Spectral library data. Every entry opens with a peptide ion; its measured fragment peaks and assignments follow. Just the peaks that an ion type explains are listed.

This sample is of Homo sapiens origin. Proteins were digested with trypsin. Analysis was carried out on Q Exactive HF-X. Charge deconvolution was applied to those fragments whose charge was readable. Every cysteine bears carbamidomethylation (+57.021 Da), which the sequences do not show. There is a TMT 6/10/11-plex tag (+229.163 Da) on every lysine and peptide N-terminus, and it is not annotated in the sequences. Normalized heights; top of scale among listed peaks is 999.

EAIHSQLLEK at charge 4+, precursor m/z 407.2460
101.0711	43	Imm-Q
102.0551	39	Imm-E
110.0714	269	Imm-H
230.1708	464	intact tag
244.1584	34	y2-H2O++
376.2765	999	y1
384.2177	74	b5++
430.2521	71	b2
448.2461	91	b6++
487.3086	109	y2-H2O
505.3199	207	y2
543.3351	144	b3
652.3981	47	a4
680.3939	238	b4
749.4159	215	b5-H2O
877.4751	215	b6-H2O
Chance of being right: 0.99

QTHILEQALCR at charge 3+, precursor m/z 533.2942
101.0711	58	Imm-Q
102.0552	69	Imm-E
110.0715	470	Imm-H
112.0871	45	Imm-R-NH3
158.0928	45	y1-NH3
175.1195	250	y1
230.1709	538	intact tag
318.1238	108	y2-NH3
335.1505	55	y2
358.2297	141	b1
441.2669	67	b2-H2O
448.2336	68	y3
519.2729	98	y4
568.3422	948	a3
578.3266	81	b3-H2O
596.3370	999	b3
630.3042	55	y5-NH3
647.3312	172	y5
681.4258	70	a4
709.4213	171	b4
758.3599	65	y6-H2O
776.3743	256	y6
889.4588	324	y7
951.5478	47	b6
1002.5449	60	y8
Chance of being right: 0.99